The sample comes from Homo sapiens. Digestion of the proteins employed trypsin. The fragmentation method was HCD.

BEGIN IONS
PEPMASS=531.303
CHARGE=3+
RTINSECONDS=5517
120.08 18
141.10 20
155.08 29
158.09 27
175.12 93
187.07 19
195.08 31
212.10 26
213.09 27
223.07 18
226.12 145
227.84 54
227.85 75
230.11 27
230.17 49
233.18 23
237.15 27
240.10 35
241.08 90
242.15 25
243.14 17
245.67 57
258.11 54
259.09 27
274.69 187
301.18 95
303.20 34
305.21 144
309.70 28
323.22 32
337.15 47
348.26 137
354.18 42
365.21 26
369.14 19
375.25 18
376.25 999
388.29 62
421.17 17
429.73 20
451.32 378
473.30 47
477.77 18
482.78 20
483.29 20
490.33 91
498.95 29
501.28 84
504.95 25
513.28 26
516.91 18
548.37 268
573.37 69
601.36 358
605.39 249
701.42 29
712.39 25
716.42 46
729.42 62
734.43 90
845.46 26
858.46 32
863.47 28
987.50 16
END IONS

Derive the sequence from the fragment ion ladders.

Taking the precursor at m/z 531.303 with its charge of 3+, we get a neutral mass of 1590.887 Da.

y series, C-terminal end first, starting from the mass of water plus a proton (19.018):
y1 451.32: +432.30 = K(+304.21)
y2 548.37: +97.05 = P
y3 605.39: +57.02 = G
y4 734.43: +129.04 = E
y5 863.47: +129.04 = E
Last y -> MH+ (whole peptide): 728.42 = a gap, left open

b series (read from the N-terminus; start 1.007, a proton):
b1 376.25: +375.24 = A with the terminal +304.21
b2 473.30: +97.05 = P
b3 601.36: +128.06 = Q
b4 729.42: +128.06 = Q
b5 858.46: +129.04 = E
b6 987.50: +129.04 = E
Difference between MH+ less water and the last b ion: 586.38 = a gap, left open

The matching sequence is [+304.2071]-APQQEEGPK[+304.2071], which has a calculated mass of 1590.886 Da.

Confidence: 99%
Matched peaks: 155.08 (int(GP)), 187.07 (int(EG)), 226.12 (int(PQ)), 230.11 (int(QE-CO)), 240.10 (int(QE-H2O)), 241.08 (int(EE-H2O)), 258.11 (int(QE)), 259.09 (int(EE)), 274.69 (y2 2+), 303.20 (y3 2+), 305.21 (intact tag), 348.26 (a1), 354.18 (int(PQQ)), 376.25 (b1), 451.32 (y1), 473.30 (b2), 548.37 (y2), 573.37 (a3), 601.36 (b3), 605.39 (y3), 701.42 (a4), 712.39 (b4-NH3), 716.42 (y4-H2O), 729.42 (b4), 734.43 (y4), 845.46 (y5-H2O), 858.46 (b5), 863.47 (y5), 987.50 (b6)